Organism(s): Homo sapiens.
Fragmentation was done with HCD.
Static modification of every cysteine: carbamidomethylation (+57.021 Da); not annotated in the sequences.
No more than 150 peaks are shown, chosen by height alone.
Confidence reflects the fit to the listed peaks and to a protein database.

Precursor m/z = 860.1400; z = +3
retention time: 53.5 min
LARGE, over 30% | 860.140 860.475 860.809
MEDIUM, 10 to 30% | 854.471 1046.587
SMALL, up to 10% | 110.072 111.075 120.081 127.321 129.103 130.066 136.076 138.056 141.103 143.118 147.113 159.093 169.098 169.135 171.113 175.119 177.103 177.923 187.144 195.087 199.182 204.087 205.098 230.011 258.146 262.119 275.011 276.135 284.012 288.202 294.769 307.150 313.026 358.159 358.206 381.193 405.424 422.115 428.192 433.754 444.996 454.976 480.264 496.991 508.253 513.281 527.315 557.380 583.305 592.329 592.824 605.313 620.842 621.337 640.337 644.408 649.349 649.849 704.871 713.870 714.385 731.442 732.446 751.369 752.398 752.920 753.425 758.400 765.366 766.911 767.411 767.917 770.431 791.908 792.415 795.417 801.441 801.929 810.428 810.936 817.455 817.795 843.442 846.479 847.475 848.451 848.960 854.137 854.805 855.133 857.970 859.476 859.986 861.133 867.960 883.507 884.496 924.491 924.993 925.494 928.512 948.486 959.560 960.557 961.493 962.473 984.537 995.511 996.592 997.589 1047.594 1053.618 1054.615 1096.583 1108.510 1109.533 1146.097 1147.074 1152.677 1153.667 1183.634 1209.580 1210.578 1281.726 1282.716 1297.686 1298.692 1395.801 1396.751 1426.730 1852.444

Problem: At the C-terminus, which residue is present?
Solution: Arginine, written R.

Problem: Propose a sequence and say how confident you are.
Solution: (ac)-REGKVASLIGVEGGHSIDSSLGVLR
How sure: probable, 95%
Lower-ranked matches: none in contention

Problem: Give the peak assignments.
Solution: y1 at 175.119, y2 at 288.202, y5 at 557.380, y6 at 644.408, y7 at 731.442, y8 at 846.479, y9 at 959.560, y10 at 1046.587, y11 at 1183.634, y11++ at 592.329, y12++ at 620.842, y13 at 1297.686, y13++ at 649.349, y14 at 1426.730, y14++ at 713.870, y16++ at 791.908, y17++ at 848.451, b4 at 513.281, b7 at 770.431, b8 at 883.507, b9 at 996.592, b10 at 1053.618, b10++ at 527.315, b11 at 1152.677, b12 at 1281.726, b15++ at 766.911, b16++ at 810.428, b18++ at 924.491, b22++ at 1096.583, b23++ at 1146.097, y13-H2O++ at 640.337, y14-H2O++ at 704.871, b7-H2O at 752.398, b15-NH3++ at 758.400, b16-H2O++ at 801.441, b16-NH3++ at 801.929, b17-H2O++ at 857.970, prec-H2O+++ at 854.137, prec-NH3+++ at 854.471, prec+++ at 860.140, int. VA-CO at 143.118, int. VA at 171.113, int. GH at 195.087, int. VAS at 258.146, H immonium at 110.072, H immonium isotope at 111.075, y13++ isotope at 649.849, y7 isotope at 732.446, b15++ isotope at 767.411, b15++ 2nd isotope at 767.917, y16++ isotope at 792.415, b16++ isotope at 810.936, y8 isotope at 847.475, prec-NH3+++ isotope at 854.805, prec-NH3+++ 2nd isotope at 855.133, prec+++ isotope at 860.475, prec+++ 2nd isotope at 860.809, b18++ isotope at 924.993, b18++ 2nd isotope at 925.494, y9 isotope at 960.557, b9 isotope at 997.589, y10 isotope at 1047.594, b10 isotope at 1054.615, y13 isotope at 1298.692

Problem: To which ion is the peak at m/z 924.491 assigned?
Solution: The peak at m/z 924.491 comes from b18++, that is, the first 18 residues (REGKVASLIGVEGGHSID), charge 2+.

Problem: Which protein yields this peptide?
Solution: Dipeptidase 1 (DPEP1, P16444), residues 130 to 154.

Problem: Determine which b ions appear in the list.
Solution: b4, b7, b8, b9, b10, b11, b12, b15, b16, b18, b22 and b23.